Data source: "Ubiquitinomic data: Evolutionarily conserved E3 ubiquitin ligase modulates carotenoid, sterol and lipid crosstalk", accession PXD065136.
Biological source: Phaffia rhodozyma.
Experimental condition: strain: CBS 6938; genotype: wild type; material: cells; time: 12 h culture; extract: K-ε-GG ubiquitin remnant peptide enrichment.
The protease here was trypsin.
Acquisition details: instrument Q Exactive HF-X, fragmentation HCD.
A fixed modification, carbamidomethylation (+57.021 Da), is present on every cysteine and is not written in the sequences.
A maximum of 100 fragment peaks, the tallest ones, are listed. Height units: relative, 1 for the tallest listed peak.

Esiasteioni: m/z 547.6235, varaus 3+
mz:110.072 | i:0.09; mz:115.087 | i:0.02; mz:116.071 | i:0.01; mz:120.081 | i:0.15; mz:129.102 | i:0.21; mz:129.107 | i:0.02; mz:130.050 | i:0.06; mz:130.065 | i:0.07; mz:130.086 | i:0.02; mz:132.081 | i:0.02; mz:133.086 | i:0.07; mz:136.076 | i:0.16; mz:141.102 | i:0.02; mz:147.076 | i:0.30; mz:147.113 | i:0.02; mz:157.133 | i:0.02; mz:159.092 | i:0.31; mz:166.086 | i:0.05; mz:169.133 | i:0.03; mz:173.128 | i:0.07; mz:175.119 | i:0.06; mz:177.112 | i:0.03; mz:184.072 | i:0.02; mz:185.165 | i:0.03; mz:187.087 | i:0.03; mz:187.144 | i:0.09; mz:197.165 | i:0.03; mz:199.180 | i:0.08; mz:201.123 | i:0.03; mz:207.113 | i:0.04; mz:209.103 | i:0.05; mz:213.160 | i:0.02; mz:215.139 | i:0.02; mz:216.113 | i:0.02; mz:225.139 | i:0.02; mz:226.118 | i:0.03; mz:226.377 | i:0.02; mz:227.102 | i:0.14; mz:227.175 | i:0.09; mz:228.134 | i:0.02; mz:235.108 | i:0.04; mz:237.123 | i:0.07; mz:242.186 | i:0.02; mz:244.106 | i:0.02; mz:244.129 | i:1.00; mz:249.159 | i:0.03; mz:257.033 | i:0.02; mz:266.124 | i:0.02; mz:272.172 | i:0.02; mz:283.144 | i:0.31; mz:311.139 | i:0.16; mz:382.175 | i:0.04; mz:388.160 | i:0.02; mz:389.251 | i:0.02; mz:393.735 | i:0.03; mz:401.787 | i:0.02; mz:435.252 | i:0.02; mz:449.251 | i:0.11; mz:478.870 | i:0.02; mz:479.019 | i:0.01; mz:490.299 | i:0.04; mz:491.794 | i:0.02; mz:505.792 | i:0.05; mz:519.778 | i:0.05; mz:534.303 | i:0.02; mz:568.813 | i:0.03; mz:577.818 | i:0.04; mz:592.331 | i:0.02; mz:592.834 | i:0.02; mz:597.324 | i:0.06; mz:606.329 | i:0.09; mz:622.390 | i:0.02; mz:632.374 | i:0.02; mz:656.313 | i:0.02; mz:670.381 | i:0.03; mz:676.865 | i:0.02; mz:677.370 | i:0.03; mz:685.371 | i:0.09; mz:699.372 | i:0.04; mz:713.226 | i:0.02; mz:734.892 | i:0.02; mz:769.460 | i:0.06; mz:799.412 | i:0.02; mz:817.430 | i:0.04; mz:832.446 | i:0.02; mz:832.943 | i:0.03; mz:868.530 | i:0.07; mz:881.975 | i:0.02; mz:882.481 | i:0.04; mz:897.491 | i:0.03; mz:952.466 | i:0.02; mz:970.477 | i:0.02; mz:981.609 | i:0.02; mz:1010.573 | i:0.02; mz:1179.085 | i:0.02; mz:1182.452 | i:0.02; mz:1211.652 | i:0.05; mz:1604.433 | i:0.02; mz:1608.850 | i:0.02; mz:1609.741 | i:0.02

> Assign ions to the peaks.
110.072 imm. H; 120.081 imm. F; 130.050 y1-NH3; 141.102 b3-H2O²⁺; 147.076 y1; 159.092 imm. W; 207.113 internal FS-CO; 216.113 internal GW-CO; 226.118 y2-H2O; 227.102 y2-NH3; 235.108 internal FS; 242.186 b2; 244.106 internal GW; 244.129 y2; 266.124 internal HQ; 388.160 internal GSGW; 449.251 b8²⁺; 505.792 b9²⁺; 534.303 b10²⁺; 568.813 b11-H2O²⁺; 577.818 b11²⁺; 597.324 b12-H2O²⁺; 606.329 b12²⁺; 632.374 b6; 699.372 b13²⁺; 897.491 b8; 1010.573 b9; 1211.652 b12

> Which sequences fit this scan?
KIGFSVHQIGSGWPQ
Probability correct: 0.99
Alternative assignments: n/a
Apparently also in the isolation window: ILVFALYKK, 2+, precursor 547.85. Ions: 147.113 y1; 227.175 b2; 622.390 y5; 769.460 y6; 868.530 y7; 981.609 y8